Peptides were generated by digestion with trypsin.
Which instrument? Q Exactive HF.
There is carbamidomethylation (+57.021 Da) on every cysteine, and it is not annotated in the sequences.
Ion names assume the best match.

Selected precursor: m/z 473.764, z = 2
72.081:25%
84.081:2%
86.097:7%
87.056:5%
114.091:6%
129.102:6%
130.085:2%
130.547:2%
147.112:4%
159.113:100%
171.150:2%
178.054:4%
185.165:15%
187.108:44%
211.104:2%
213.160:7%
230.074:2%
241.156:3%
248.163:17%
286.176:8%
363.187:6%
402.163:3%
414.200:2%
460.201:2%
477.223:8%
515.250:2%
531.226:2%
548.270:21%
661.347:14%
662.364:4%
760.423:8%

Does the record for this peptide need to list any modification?
No reportable modification.

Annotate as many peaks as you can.
m/z 147.11: y1
m/z 248.16: y2
m/z 363.19: y3
m/z 477.22: y4
m/z 548.27: y5
m/z 661.35: y6
m/z 760.42: y7
m/z 187.11: b2
m/z 286.18: b3
m/z 129.10: y1-H2O
m/z 130.09: y1-NH3
m/z 460.20: y4-NH3
m/z 159.11: a2
m/z 185.17: internal-VL-CO
m/z 213.16: internal-VL
m/z 402.16: internal-ANDT
m/z 414.20: internal-LAND
m/z 72.08: immonium V
m/z 84.08: immonium K-NH3
m/z 86.10: immonium L/I
m/z 87.06: immonium N

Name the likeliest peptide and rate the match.
SVVLANDTK (confidence 99%)

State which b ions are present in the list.
b2 and b3.

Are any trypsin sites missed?
Zero.

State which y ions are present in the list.
y1, y2, y3, y4, y5, y6 and y7.